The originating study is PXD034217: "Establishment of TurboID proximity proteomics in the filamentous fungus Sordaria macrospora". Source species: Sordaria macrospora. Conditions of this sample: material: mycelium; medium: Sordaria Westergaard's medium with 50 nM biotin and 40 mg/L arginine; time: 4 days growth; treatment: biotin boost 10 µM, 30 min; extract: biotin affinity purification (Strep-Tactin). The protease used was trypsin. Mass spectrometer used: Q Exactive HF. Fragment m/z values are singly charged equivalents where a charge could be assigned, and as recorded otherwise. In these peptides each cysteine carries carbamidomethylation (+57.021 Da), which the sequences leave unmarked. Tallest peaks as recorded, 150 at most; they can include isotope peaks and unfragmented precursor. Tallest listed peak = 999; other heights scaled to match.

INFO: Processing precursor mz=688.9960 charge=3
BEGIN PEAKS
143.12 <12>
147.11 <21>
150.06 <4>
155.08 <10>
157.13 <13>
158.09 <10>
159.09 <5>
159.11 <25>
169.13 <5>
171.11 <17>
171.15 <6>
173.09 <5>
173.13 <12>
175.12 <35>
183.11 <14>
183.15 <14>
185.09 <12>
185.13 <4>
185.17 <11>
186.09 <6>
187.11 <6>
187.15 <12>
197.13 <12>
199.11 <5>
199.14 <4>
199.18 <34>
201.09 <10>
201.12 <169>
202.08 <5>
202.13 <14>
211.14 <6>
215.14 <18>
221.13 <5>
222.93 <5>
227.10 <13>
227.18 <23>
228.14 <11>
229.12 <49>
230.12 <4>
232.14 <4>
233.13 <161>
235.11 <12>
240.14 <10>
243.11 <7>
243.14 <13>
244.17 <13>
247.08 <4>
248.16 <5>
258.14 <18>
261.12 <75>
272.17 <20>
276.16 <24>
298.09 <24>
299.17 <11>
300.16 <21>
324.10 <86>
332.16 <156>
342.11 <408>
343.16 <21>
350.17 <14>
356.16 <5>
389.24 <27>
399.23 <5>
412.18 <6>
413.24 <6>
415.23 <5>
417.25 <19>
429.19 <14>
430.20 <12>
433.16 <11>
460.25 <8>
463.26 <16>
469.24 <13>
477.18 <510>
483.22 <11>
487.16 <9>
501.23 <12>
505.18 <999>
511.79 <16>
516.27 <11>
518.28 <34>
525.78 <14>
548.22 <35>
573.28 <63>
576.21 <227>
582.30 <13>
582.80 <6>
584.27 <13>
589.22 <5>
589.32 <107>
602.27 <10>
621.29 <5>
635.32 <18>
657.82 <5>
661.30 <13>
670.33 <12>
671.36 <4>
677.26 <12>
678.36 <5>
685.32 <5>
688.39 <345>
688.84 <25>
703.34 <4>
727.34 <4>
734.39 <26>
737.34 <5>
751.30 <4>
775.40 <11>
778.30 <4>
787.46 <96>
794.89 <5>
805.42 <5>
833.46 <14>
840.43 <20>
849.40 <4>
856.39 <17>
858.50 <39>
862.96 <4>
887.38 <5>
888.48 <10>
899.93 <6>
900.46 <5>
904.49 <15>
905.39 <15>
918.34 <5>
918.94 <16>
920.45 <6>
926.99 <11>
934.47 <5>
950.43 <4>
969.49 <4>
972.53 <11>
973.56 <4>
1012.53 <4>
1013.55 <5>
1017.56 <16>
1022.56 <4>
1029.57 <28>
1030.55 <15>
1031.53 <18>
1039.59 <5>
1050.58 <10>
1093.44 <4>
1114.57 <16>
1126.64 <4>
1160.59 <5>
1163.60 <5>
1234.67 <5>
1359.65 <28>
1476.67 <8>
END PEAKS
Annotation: 147.11 -> y1, 276.16 -> y2, 389.24 -> y3, 518.28 -> y4, 589.32 -> y5, 787.46 -> y7, 858.50 -> y8, 972.53 -> y9, 1029.57 -> y10, 1160.59 -> y11, 918.94 -> y19 2+, 229.12 -> b2, 343.16 -> b4, 501.23 -> b6, 703.34 -> b8, 905.39 -> b10, 1093.44 -> b12, 1476.67 -> b16, 671.36 -> y6-NH3, 1012.53 -> y10-NH3, 412.18 -> b5-H2O, 483.22 -> b6-H2O, 584.27 -> b7-H2O, 685.32 -> b8-H2O, 887.38 -> b10-H2O, 201.12 -> a2, 258.14 -> a3, 202.13 -> a2 isotope, 230.12 -> b2 isotope
Candidates:
1) DLGGSATTSDMGNAVVAELEK 99%
Modified residues: none; Chemical formula: C84H141N23O35S; Calculated mass: 2063.9681 Da; Mass error: -0.9 ppm; Intensity explained: 15%; Cleavages seen: 14 of 20; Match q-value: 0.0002; Species: Sordaria macrospora